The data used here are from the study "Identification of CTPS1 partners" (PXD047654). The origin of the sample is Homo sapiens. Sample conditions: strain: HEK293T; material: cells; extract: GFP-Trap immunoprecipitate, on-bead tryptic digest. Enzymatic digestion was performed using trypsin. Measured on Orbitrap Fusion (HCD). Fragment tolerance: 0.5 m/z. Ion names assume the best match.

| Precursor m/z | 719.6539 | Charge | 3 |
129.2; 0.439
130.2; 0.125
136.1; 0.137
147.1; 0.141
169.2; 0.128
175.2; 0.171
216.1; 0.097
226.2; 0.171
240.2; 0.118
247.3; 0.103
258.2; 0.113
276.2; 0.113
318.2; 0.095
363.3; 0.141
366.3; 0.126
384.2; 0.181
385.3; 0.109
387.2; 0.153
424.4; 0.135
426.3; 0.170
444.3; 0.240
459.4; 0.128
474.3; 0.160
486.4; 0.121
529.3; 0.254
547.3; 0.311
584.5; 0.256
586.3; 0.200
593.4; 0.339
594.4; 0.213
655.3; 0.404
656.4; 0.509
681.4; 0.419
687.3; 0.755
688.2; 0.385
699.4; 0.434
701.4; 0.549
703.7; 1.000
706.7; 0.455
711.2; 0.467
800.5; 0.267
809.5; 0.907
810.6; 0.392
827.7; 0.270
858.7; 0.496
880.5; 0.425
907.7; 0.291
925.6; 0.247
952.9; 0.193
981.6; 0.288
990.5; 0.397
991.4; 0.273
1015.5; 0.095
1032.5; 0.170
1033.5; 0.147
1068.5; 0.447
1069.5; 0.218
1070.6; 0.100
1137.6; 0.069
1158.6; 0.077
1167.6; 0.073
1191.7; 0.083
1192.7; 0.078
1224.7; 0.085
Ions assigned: 129.2 [y1-18] | 136.1 [immonium Y] | 147.1 [y1] | 216.1 [b3] | 258.2 [y2-18] | 276.2 [y2] | 363.3 [y3] | 366.3 [b5-18] | 384.2 [b5] | 474.3 [y4-18] | 529.3 [b6-18] | 547.3 [b6] | 584.5 [y11^2+] | 586.3 [b7-18] | 593.4 [y5] | 701.4 [b8] | 809.5 [y7] | 810.6 [y7 iso1] | 880.5 [y8] | 981.6 [y9] | 990.5 [b11] | 991.4 [b11 iso1] | 1068.5 [y10] | 1069.5 [y10 iso1] | 1158.6 [b13-18] | 1167.6 [y11]
Suggested sequence: TGGPAYGPSSDVSTASETESEK
How sure: 99%
Molecular formula: C88H137N23O40 | Monoisotopic mass: 2155.9393 Da | Precursor mass error: +0.3 ppm | Bonds covered: 13 of 21 | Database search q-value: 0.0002 | Source protein: RNA-binding protein FXR2 (FXR2, P51116) | Residues: 438-459 | Species: Homo sapiens | Residues whose order the peaks leave open: T1-G3, P4-A5, G7-P8, S9-D11, S16-E17, T18-E19